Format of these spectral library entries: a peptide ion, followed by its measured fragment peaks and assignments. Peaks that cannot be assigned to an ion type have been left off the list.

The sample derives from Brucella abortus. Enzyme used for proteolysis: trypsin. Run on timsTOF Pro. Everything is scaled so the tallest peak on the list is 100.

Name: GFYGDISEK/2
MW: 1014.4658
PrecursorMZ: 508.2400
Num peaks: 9
276.153 6 y2
336.117 7 int(YGD)
363.184 25 y3
406.201 9 y7^2
425.188 10 b4
476.270 16 y4
591.296 21 y5
648.321 100 y6
811.382 63 y7
Confidence in the match: near certain

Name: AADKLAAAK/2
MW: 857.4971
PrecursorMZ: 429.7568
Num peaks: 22
244.130 5 int(DK)
258.106 4 b3
289.189 10 y3
301.207 5 y6^2
350.205 7 y7-17^2
360.228 25 y4
384.263 12 int(KLAA)
386.204 10 b4
421.250 8 parent-17^2
473.309 100 y5
499.290 71 b5
542.330 13 a6
552.312 6 b6-18
570.323 37 b6
601.403 50 y6
613.371 6 a7
641.359 29 b7
699.409 5 y7-17
716.429 67 y7
769.449 15 y8-18
787.471 73 y8
858.506 56 parent
Confidence in the match: near certain

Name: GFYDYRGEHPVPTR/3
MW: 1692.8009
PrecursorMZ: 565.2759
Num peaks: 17
345.197 6 y6-17^2
353.707 4 y6^2
356.193 15 y3-17
373.219 73 y3
472.288 14 y4
497.248 5 y12^3
506.236 10 int(YRGE)
569.344 100 y5
663.834 10 y11^2
706.400 4 y6
892.460 9 y8
960.418 7 a8
988.418 14 b8
1125.476 10 b9
1211.632 49 y10
1472.707 12 y12-17
1489.722 44 y12
Confidence in the match: near certain